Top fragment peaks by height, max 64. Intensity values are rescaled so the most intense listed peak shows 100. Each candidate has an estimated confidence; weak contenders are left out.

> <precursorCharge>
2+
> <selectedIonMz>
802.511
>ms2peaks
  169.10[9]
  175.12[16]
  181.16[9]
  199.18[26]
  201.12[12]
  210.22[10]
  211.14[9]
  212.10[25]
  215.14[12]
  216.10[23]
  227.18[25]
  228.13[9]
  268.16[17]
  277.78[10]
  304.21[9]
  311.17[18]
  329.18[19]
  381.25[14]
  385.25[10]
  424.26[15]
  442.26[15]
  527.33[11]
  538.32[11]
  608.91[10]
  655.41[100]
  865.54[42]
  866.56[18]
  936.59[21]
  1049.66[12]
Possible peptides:
- LLSQLLAPLPGLLQK (90%)
Modifications: none
Formula: C76H134N18O19
Calculated mass: 1603.0073 Da
Intensity explained: 72%
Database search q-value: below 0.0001
From protein: Protein phosphatase 1 regulatory subunit 15B (PPP1R15B, Q5SWA1)
Stretches of unproven order: S3-Q4, P8-L9, P10-K15
Annotation: 169.10 = int AP, 199.18 = a2, 201.12 = int LS, 211.14 = int PL, 216.10 = int SQ, 227.18 = b2, 268.16 = int LPG, 311.17 = int LSQ-H2O, 329.18 = int LSQ, 381.25 = int LPGL, 424.26 = b4-H2O, 442.26 = b4, 538.32 = b5-NH3, 655.41 = y6, 865.54 = y8, 936.59 = y9, 1049.66 = y10

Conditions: The sample was sourced from Homo sapiens. The sample: material: cells; extract: streptavidin pull-down of biotinylated proteins. The enzyme used for digestion was trypsin. The mass spectrometer was Q Exactive HF. These are deconvoluted peaks, so an ion of higher charge, the precursor included, can appear at its 1+ m/z.